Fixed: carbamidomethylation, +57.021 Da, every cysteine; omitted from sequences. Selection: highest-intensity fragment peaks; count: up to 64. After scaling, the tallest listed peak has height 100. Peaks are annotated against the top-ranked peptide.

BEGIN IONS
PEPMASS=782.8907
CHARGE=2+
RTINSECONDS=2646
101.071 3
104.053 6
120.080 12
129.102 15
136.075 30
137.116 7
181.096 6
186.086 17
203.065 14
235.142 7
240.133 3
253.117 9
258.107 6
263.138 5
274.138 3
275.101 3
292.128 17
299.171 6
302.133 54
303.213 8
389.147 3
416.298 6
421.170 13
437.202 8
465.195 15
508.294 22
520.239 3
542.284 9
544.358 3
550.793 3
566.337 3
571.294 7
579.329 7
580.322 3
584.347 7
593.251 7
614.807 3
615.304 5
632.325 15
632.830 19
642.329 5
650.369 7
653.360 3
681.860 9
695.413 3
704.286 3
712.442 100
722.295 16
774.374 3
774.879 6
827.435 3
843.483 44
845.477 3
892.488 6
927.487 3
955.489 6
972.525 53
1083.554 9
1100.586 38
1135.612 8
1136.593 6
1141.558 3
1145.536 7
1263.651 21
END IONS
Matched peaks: {"y(2) +RK": 303.213, "y(3) +L": 416.298, "y(4) +Q": 544.358, "y(6) +PA": 712.442, "y(7) +M": 843.483, "y(8) +E": 972.525, "y(9) +Q": 1100.586, "y(9)^2": 550.793, "y(10) +Y": 1263.651, "y(10)^2": 632.325, "y(11)^2 +V": 681.860, "b(2) +SD": 203.065, "b(3) +V": 302.133, "b(4) +Y": 465.195, "b(5) +Q": 593.251, "b(6) +E": 722.295, "y(1)-H2O": 129.102, "y(6)-NH3": 695.413, "y(9)-NH3": 1083.554, "y(9)-NH3^2": 542.284, "b(6)-H2O": 704.286, "a(3)": 274.138, "a(4)": 437.202, "p-NH3^2": 774.374, "int. VY-CO": 235.142, "int. QE": 258.107, "int. VY": 263.138, "int. YQ": 292.128, "int. QEM": 389.147, "int. YQE": 421.170, "int. VYQE": 520.239, "int. PAQLR": 566.337, "imm. Q": 101.071, "imm. M": 104.053, "imm. Y": 136.075, "y(10)^2 iso1": 632.830, "p-NH3^2 iso1": 774.879}
Ranked matches:
  SDVYQEMPAQLRK (prob. 0.99)
Calculated mass: 1563.7715 Da; Precursor mass error: -3.0 ppm; Share of listed intensity explained: 77%; From protein: 2-oxoisovalerate dehydrogenase subunit alpha, mitochondrial (BCKDHA, P12694); Location: 410-422; Measured neutral mass: 1563.767 Da; Stretches of unproven order: S1-D2, P8-A9, R12-K13

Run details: organism=Homo sapiens. Sample conditions: extract: whole proteome; method: triplex SILAC (light/medium/heavy), basic reversed-phase fractionation, Q Exactive; silac mix: light lenalidomide 1 uM, medium lenalidomide 10 uM, heavy DMSO; fraction: 21. Ions fragmented via HCD.